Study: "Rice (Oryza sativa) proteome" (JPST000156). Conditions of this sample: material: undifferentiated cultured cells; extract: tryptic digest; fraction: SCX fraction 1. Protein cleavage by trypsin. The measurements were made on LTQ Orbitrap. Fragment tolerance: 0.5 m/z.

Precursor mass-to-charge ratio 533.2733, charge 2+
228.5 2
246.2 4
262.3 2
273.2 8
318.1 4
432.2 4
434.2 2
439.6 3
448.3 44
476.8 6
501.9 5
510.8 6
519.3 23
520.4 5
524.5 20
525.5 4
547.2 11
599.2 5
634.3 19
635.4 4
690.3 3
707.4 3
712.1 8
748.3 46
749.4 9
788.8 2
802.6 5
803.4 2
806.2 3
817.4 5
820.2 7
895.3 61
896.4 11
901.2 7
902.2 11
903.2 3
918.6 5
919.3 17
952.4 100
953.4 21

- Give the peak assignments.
  y2 +VK at 246.2, y4 +C(cam)L at 519.3, y5 +D at 634.3, y6 +N at 748.3, y7 +F at 895.3, y7++ at 448.3, y8 +G at 952.4, y8++ at 476.8, b3 +IGF at 318.1, b4 +N at 432.2, b5 +D at 547.2, b7 +C(cam)L at 820.2, b8 +V at 919.3, b6-NH3 at 690.3, parent-H2O++ at 524.5, y4 isotope at 520.4, y5 isotope at 635.4, y6 isotope at 749.4, y7 isotope at 896.4, y8 isotope at 953.4

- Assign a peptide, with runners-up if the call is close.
  IGFNDC(cam)LVK
Conf.: 99%
Not ruled out: none in contention

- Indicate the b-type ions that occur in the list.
  b3, b4, b5, b7 and b8.

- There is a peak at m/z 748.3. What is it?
  The peak at m/z 748.3 comes from y6, that is, the last 6 residues (NDCLVK), charge 1+.

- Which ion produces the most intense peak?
  The ion observed at m/z 952.4 is y8. It represents the last 8 residues (GFNDCLVK), charge 1+.